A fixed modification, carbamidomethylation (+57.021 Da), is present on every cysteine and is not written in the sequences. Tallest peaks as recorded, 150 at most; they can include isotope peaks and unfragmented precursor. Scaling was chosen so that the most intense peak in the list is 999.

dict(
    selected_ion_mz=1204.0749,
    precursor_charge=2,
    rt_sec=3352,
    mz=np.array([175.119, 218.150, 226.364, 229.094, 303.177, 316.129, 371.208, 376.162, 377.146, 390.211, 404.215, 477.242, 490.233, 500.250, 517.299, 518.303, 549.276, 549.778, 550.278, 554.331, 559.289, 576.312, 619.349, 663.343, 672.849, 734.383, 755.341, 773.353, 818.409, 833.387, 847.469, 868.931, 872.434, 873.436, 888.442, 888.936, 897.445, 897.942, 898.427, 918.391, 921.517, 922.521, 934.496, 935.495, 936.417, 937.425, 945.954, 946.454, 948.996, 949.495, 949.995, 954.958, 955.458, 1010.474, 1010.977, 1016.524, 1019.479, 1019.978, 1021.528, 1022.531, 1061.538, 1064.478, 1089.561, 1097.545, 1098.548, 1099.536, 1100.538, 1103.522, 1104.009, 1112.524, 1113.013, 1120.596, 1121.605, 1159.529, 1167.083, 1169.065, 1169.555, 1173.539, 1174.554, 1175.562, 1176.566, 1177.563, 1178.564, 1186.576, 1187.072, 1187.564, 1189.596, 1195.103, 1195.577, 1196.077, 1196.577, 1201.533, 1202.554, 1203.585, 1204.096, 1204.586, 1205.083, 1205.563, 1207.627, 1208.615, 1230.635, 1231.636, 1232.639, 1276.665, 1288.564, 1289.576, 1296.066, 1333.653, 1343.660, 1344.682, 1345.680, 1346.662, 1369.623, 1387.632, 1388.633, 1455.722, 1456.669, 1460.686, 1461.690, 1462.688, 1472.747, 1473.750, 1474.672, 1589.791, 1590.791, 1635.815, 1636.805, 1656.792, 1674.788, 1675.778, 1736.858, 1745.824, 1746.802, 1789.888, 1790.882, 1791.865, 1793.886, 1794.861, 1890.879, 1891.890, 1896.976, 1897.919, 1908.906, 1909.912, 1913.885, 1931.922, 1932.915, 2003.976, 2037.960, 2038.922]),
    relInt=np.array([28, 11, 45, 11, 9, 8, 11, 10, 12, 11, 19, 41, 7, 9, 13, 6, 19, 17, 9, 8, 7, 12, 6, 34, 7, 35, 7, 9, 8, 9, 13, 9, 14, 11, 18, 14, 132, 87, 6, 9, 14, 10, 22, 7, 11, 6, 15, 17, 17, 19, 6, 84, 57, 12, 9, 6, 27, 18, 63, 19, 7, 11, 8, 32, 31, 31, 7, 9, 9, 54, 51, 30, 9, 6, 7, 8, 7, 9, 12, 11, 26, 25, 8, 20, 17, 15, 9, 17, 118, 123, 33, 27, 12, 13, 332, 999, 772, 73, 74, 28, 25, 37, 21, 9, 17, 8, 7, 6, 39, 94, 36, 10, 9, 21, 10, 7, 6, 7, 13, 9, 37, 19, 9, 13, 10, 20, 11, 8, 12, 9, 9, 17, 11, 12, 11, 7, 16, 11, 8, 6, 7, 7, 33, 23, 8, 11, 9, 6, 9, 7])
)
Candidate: ALWENGTYQHSVSSLASVSSQR
How sure: 90%
Modified residues: none | Molecular formula: C103H159N31O36 | Theoretical neutral mass: 2406.1564 Da | Precursor error: -8.8 ppm | Explained intensity: 27% | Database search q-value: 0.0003 | From protein: Protein FAM83B (FAM83B, Q5T0W9) | Residues: 299-320 | Observed mass: 2406.135 Da | Order taken from the database: A1-W3
Ion assignments: y1 (175.119) | y2 (303.177) | internal WE (316.129) | b3 (371.208) | y3 (390.211) | y4 (477.242) | b4 (500.250) | y5-NH3 (559.289) | y5 (576.312) | y6 (663.343) | y13(2+) (672.849) | y7 (734.383) | b7-NH3 (755.341) | y15(2+) (818.409) | y8 (847.469) | y16(2+) (868.931) | y17-H2O(2+) (888.442) | y17-H2O(2+)+i (888.936) | y17(2+) (897.445) | y17(2+)+i (897.942) | b8-NH3 (918.391) | y9 (934.496) | y9+i (935.495) | y18-NH3(2+) (945.954) | y18-NH3(2+)+i (946.454) | y19-NH3(2+) (1010.474) | y19-NH3(2+)+i (1010.977) | y10 (1021.528) | y10+i (1022.531) | y20-NH3(2+) (1103.522) | y11 (1120.596) | y11+i (1121.605) | precursor-NH3(2+) (1195.577) | precursor-NH3(2+)+i (1196.077) | precursor-NH3(2+)+2i (1196.577) | y12 (1207.627) | y13 (1344.682) | y13+i (1345.680) | b12-NH3 (1369.623) | y14-NH3 (1455.722) | y14 (1472.747) | y14+i (1473.750) | y15 (1635.815) | y15+i (1636.805) | y16 (1736.858) | y17 (1793.886) | y18-NH3 (1890.879) | y18-NH3+i (1891.890) | b18-NH3 (1913.885)

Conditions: The biological material was derived from Homo sapiens. Pan-14-3-3 antibody immunoprecipitation from 1 mg lysate on protein A/G magnetic beads, on-bead trypsin digestion, C18 desalting; nanoLC C18 50 cm, 68 min gradient, Orbitrap Exploris 480, DDA HCD positive mode. Peptides were generated by digestion with trypsin. Fragmentation: HCD; instrument: Orbitrap Exploris 480.